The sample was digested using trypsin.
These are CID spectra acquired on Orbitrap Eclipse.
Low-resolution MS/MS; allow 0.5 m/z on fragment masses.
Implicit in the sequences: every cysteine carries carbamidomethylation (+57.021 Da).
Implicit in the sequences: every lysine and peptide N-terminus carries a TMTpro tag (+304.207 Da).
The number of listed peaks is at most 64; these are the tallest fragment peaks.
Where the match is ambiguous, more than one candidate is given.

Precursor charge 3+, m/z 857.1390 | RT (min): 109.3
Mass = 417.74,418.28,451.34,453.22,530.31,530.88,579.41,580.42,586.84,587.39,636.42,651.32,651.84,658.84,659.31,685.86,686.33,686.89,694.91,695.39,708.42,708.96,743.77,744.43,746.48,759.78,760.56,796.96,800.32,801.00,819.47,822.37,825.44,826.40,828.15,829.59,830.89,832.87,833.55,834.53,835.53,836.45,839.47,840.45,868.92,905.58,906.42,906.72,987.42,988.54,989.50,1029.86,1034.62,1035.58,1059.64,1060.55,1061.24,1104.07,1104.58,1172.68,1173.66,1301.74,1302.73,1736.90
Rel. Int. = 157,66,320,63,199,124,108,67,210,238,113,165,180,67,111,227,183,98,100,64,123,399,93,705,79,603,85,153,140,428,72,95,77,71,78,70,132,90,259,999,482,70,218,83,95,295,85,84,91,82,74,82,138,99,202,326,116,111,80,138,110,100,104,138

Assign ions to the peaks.
y6++ = 417.74; y1 = 451.34; y7++ = 453.22; b7++ = 530.31; y3 = 579.41; b8++ = 586.84; y4 = 636.42; b9++ = 651.84; b10-H2O++ = 685.86; b10++ = 694.91; b4 = 746.48; b11-H2O++ = 759.78; b12++ = 832.87; y6 = 834.53; y6 13C = 835.53; b13++ = 868.92; y7 = 905.58; y7 13C = 906.42; y8 = 1034.62; y8 13C = 1035.58; b7 = 1059.64; b18++ = 1060.55; b8 = 1172.68; b8 13C = 1173.66; b9 = 1301.74

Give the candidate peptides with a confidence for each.
VQDVLEALESFEAPTGGAK (prob. 0.99)

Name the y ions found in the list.
y1, y3, y4, y6, y7 and y8.

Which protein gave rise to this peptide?
Putative M protein (KY5_5515c, A0A291QGF4), residues 1252 to 1270.